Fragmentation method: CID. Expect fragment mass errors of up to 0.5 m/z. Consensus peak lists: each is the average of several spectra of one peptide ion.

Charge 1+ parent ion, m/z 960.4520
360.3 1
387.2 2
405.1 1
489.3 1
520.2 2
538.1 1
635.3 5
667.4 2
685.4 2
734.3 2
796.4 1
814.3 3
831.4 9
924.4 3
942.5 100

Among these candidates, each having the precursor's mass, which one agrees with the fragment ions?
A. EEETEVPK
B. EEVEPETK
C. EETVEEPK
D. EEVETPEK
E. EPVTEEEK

E.

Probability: 99%
Identified fragments: y5 = 635.3; y6 +V = 734.3; y7 +P = 831.4; b7 = 814.3; precursor-H2O = 942.5